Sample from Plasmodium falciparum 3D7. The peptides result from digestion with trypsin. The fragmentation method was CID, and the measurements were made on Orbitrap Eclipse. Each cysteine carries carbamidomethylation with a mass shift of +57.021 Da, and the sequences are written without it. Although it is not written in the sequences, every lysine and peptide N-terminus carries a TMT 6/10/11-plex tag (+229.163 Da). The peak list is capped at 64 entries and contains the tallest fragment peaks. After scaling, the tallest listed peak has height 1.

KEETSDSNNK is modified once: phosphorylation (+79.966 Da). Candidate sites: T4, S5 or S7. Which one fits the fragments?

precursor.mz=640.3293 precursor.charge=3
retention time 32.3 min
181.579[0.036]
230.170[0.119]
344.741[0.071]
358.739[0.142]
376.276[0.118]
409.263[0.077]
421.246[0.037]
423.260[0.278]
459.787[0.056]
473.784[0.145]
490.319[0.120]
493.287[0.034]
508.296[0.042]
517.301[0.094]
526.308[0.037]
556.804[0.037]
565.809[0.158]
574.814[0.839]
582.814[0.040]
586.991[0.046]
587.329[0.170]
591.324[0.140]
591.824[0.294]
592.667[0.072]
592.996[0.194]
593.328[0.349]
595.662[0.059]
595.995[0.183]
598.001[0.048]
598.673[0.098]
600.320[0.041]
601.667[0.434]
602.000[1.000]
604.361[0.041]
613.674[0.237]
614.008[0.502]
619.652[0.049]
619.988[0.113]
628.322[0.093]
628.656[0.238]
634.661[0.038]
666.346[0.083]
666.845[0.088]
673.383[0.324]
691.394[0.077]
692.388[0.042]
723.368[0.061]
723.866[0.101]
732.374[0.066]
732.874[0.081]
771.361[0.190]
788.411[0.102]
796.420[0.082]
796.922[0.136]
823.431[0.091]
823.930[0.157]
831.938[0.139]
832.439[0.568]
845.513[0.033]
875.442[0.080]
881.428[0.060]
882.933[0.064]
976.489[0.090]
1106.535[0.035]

S7 is the site: KEETSDS[Phospho]NNK. It is S7, and not S5, that fits b5^2+ at 517.301, b6^2+ at 574.814 and y4 at 771.361. The observation of b4^2+ at 473.784, b6^2+ at 574.814 and y4 at 771.361 is consistent with S7 and inconsistent with T4.

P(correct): 0.90
Other candidates: KEETS[Phospho]DSNNK (0.10)
Fragment assignments under the best match:
  574.814 b6^2+
  673.383 y4-H3PO4
  423.260 b3^2+
  771.361 y4
  587.329 y3-NH3
  565.809 b6-H2O^2+
  473.784 b4^2+
  358.739 b2^2+
  490.319 y2
  230.170 tag ion
  376.276 y1
  788.411 y5-H3PO4
  723.866 b9-H3PO4^2+ isotope
  517.301 b5^2+
  976.489 y7-H3PO4
  666.845 b8-H3PO4^2+ isotope
  666.346 b8-H3PO4^2+
  875.442 y6-H3PO4
  723.368 b9-H3PO4^2+
  508.296 b5-H2O^2+
  604.361 y3
  845.513 b3